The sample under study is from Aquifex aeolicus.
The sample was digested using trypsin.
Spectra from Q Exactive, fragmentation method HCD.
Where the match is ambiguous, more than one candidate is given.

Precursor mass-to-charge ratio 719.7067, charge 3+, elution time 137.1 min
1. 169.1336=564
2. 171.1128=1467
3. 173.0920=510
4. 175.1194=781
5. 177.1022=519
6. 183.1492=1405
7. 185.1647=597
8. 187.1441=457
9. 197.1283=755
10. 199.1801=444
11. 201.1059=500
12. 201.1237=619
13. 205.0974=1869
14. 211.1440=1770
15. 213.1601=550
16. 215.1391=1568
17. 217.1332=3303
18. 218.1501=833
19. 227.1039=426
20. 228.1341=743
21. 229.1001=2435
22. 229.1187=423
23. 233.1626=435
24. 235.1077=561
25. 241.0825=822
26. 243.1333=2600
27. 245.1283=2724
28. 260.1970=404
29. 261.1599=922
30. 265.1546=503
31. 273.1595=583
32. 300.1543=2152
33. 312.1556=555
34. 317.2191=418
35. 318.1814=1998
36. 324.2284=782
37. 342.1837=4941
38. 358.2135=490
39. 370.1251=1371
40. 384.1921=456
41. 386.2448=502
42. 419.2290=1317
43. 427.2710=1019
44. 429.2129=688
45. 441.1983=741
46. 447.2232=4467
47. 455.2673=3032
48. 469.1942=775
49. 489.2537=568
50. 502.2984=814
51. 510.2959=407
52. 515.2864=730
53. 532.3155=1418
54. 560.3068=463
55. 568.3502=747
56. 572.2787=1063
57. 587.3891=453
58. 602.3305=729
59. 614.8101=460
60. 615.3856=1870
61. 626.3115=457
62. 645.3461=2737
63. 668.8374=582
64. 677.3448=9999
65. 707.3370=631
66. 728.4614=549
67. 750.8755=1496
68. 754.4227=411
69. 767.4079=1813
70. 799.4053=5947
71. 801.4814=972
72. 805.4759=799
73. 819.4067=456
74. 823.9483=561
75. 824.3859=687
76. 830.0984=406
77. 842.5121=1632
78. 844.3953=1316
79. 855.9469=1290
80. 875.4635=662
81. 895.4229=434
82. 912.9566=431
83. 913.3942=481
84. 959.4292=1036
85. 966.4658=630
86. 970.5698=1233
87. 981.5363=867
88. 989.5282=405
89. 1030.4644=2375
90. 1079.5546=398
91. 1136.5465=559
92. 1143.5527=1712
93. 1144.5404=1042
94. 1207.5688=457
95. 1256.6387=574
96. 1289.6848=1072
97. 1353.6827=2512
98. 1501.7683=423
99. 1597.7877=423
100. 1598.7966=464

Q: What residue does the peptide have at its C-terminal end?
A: Lysine [K].

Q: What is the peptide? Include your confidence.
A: {"FGIEIPFPIIADHNM[Oxidation]EVAK": "high"}

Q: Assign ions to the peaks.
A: 218.1501 is y2, 317.2191 is y3, 707.3370 is y6, 844.3953 is y7, 959.4292 is y8, 1030.4644 is y9, 1143.5527 is y10, 572.2787 is y10 2+, 1256.6387 is y11, 1353.6827 is y12, 677.3448 is y12 2+, 750.8755 is y13 2+, 1597.7877 is y14, 799.4053 is y14 2+, 855.9469 is y15 2+, 205.0974 is b2, 318.1814 is b3, 447.2232 is b4, 560.3068 is b5, 201.1237 is y2-NH3, 895.4229 is y8-CH4SO, 966.4658 is y9-CH4SO, 1079.5546 is y10-CH4SO, 1289.6848 is y12-CH4SO, 645.3461 is y12-CH4SO 2+, 668.8374 is y12-NH3 2+, 767.4079 is y14-CH4SO 2+, 823.9483 is y15-CH4SO 2+, 429.2129 is b4-H2O, 177.1022 is a2, 419.2290 is a4, 532.3155 is a5, 300.1543 is int GIE, 324.2284 is int PII, 342.1837 is int PFP, 358.2135 is int IPF, 455.2673 is int IPFP, 510.2959 is int PIIAD, 568.3502 is int PFPII, 1598.7966 is y14 isotope

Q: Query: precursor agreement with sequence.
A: With a calculated m/z of 719.7065, the error comes to +0.3 ppm.

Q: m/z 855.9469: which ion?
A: Peak m/z 855.9469 -> y15 2+: the last 15 residues (IPFPIIADHNMEVAK), charge 2+.